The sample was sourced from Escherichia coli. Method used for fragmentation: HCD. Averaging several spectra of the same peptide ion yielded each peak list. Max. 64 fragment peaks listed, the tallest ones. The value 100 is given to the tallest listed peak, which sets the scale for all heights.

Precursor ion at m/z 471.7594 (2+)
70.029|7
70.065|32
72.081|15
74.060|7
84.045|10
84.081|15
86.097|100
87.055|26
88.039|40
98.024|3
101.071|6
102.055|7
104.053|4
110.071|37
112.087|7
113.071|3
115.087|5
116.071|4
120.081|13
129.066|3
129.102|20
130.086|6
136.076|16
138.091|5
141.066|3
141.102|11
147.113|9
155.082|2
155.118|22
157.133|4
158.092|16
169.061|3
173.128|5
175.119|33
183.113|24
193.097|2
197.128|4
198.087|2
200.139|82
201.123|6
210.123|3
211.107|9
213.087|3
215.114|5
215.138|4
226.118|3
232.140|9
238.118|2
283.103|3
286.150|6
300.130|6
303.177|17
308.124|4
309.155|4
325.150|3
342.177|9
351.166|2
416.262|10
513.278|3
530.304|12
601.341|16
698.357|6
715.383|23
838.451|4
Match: NLNANIAGR
Certainty: high, 99%
Formula: C38H67N15O13 | Monoisotopic mass: 941.5043 Da | Bond coverage: 7 of 8
Ion assignments:
70.029|7 unknown
70.065|32 unknown
72.081|15 unknown
74.060|7 unknown
84.045|10 unknown
84.081|15 unknown
86.097|100 Imm-L/I
87.055|26 a1
88.039|40 unknown
98.024|3 unknown
101.071|6 int. AG-CO
102.055|7 unknown
104.053|4 unknown
110.071|37 unknown
112.087|7 Imm-R-NH3
113.071|3 unknown
115.087|5 unknown
116.071|4 unknown
120.081|13 unknown
129.066|3 int. AG
129.102|20 unknown
130.086|6 unknown
136.076|16 unknown
138.091|5 unknown
141.066|3 unknown
141.102|11 unknown
147.113|9 unknown
155.082|2 unknown
155.118|22 unknown
157.133|4 unknown
158.092|16 y1-NH3
169.061|3 unknown
173.128|5 unknown
175.119|33 y1
183.113|24 unknown
193.097|2 unknown
197.128|4 unknown
198.087|2 unknown
200.139|82 a2
201.123|6 unknown
210.123|3 b2-H2O
211.107|9 b2-NH3
213.087|3 unknown
215.114|5 y2-NH3
215.138|4 unknown
226.118|3 unknown
232.140|9 y2
238.118|2 unknown
283.103|3 unknown
286.150|6 y3-NH3
300.130|6 int. NAN
303.177|17 y3
308.124|4 unknown
309.155|4 unknown
325.150|3 b3-NH3
342.177|9 b3
351.166|2 unknown
416.262|10 y4
513.278|3 y5-NH3
530.304|12 y5
601.341|16 y6
698.357|6 y7-NH3
715.383|23 y7
838.451|4 unknown